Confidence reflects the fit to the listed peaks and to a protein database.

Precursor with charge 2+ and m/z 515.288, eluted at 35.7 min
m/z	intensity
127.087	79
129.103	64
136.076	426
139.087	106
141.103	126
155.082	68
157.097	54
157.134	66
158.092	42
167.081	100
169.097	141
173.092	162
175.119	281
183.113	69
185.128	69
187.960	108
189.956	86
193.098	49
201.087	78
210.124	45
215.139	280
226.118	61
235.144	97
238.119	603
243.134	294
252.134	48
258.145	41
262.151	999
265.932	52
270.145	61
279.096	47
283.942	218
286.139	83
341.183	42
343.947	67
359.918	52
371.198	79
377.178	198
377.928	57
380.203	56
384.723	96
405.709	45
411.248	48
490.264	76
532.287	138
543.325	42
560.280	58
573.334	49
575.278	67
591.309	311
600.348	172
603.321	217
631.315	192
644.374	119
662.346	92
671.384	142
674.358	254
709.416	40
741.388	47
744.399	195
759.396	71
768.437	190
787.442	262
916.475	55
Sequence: LELAAGQATR (0.99)
Elemental formula: C43H76N14O15 | Bond coverage: 5 of 9 | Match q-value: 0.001 | Source protein: PRP6 pre-mRNA processing factor 6 (PTSG_00931, F2TXX0) | Position in protein: 738-747 | Species: Salpingoeca rosetta
Peak annotations: y1-NH3 = 158.092, y1 = 175.119, a2 = 215.139, b2 = 243.134, y5 = 532.287, y6 = 603.321, y7 = 674.358, y8 = 787.442

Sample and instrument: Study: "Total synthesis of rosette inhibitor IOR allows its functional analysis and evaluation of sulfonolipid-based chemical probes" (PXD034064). The protease here was trypsin.